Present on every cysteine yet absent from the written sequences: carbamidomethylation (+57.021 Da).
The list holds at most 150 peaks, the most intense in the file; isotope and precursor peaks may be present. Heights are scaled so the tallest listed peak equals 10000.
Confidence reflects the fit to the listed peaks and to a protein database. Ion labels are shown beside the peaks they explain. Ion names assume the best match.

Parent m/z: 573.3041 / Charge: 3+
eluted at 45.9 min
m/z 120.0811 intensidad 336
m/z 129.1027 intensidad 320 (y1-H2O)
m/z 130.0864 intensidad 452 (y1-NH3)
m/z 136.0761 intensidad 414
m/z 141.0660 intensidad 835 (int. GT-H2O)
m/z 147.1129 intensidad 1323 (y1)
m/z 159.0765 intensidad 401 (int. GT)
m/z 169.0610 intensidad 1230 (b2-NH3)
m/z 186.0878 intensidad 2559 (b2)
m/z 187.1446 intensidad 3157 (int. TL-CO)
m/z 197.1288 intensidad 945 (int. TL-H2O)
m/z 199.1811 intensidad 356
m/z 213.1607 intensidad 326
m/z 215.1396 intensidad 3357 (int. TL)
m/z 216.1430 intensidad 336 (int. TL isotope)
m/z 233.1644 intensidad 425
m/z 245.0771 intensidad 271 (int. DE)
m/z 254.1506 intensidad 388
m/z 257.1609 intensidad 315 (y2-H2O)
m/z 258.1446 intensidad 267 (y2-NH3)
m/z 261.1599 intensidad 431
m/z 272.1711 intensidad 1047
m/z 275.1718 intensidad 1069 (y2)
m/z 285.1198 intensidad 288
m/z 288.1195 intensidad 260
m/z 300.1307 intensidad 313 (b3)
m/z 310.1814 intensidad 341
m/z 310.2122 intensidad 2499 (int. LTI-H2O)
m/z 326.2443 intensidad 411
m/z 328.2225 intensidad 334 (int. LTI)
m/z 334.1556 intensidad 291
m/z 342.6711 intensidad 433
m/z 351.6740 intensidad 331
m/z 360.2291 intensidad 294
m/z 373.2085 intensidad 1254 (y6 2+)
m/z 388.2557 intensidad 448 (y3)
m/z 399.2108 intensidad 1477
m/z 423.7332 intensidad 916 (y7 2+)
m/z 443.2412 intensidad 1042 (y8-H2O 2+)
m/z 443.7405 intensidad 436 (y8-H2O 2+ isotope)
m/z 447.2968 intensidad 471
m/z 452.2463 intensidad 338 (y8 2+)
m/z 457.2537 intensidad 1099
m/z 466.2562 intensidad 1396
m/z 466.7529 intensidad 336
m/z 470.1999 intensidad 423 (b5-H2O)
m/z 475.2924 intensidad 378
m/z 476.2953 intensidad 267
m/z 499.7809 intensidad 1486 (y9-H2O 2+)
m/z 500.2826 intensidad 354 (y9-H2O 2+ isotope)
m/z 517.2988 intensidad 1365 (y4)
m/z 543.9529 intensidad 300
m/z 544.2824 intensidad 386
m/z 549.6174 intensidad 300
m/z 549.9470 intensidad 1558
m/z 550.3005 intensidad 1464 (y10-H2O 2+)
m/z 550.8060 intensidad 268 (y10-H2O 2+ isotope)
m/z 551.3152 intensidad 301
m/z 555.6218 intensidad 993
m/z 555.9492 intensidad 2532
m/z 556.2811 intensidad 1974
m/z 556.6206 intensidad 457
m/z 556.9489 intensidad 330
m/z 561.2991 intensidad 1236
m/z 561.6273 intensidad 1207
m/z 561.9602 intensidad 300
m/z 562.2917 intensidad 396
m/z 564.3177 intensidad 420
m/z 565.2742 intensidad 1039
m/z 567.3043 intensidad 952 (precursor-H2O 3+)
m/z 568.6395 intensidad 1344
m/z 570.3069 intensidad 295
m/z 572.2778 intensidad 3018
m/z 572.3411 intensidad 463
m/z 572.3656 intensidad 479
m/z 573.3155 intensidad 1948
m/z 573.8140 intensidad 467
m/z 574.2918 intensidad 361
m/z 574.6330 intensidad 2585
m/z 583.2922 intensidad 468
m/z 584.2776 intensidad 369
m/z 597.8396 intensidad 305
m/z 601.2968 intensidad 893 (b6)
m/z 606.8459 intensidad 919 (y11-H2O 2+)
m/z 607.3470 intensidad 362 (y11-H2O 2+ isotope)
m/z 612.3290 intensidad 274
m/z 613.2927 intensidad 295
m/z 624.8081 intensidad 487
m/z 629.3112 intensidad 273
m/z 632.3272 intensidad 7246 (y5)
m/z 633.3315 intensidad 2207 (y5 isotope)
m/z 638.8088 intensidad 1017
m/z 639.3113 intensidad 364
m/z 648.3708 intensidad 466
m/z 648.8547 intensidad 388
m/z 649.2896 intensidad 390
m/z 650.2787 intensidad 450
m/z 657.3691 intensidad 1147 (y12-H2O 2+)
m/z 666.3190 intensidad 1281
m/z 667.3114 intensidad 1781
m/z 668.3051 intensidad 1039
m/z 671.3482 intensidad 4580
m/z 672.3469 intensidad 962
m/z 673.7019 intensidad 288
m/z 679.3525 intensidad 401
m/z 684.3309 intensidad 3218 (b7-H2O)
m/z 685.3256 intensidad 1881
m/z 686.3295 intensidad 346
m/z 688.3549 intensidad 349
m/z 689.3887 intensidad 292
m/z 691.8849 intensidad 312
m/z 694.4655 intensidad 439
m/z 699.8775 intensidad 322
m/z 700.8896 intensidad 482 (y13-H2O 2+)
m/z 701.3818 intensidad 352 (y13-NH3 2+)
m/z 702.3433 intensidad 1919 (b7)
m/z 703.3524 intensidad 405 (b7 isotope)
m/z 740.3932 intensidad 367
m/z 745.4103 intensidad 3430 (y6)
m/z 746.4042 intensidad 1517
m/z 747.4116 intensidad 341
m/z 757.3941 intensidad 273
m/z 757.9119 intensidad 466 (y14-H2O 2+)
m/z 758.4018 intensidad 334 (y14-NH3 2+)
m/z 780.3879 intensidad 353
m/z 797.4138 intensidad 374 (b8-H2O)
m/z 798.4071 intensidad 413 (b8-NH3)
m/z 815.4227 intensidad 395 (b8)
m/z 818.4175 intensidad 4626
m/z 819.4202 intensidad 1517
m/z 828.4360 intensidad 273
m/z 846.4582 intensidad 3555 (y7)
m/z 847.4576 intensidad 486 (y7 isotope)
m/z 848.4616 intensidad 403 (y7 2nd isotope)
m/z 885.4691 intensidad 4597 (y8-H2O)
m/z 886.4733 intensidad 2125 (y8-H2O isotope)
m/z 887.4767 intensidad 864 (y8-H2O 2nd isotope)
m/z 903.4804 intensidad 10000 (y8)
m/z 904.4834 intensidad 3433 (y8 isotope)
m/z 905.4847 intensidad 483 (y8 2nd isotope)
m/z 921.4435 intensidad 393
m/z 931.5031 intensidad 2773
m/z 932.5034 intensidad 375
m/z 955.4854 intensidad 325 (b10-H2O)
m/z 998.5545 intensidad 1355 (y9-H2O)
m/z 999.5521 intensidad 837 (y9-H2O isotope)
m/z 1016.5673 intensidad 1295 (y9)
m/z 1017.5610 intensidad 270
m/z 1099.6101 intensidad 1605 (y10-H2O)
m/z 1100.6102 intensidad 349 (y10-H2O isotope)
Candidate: ANNSTLTIGTIDEIQK (confidence 0.99)
Molecular formula: C72H124N20O28; Precursor mass error: +0.6 ppm; Matched intensity: 56%; Bond coverage: 12 of 15; Protein: DNA damage-binding protein 1 (DDB1, Q16531); Protein positions: 694-709; Species: Homo sapiens; Stretches of unproven order: A1-N2, S4-L6

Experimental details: Sample origin: Homo sapiens. Which fragmentation method? HCD.